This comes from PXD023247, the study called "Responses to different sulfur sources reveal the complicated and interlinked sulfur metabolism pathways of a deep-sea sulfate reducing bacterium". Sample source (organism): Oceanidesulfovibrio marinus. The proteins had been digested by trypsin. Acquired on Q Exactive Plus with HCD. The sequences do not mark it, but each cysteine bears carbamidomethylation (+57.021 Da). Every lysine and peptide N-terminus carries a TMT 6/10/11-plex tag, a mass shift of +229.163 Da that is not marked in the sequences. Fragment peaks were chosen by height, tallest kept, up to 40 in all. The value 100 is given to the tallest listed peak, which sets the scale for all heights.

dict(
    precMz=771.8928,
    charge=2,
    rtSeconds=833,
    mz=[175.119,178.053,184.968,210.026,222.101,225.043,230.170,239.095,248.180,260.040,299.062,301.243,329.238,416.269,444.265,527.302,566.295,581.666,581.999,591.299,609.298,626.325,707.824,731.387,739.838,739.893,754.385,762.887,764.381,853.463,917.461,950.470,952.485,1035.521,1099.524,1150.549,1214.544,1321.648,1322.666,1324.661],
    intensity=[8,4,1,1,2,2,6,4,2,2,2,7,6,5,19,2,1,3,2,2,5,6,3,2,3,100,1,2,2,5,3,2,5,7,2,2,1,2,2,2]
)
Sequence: VDM[Oxidation]PTQPPQER
How sure: high, 99%
Calculated monoisotopic mass: 1541.7711 Da
Intensity explained: 82%
Backbone bonds with an ion: 6 of 10
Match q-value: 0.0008
Protein: Glutamate synthase (NADPH), homotetrameric (gltA, A0A6P1ZBI1)
Neutral mass: 1541.771 Da
Order not shown by the fragments: P4-T5, P7-E10
Peaks accounted for: 175.119: y1, 230.170: cleaved tag, 301.243: a1, 329.238: b1, 416.269: a2, 444.265: b2, 527.302: b3-CH4SO, 591.299: b3, 609.298: y5-NH3, 626.325: y5, 739.893: precursor-CH4SO(2+), 754.385: y6, 762.887: precursor-H2O(2+), 853.463: b6-CH4SO, 917.461: b6, 952.485: y8, 1035.521: y9-CH4SO, 1099.524: y9, 1150.549: y10-CH4SO, 1214.544: y10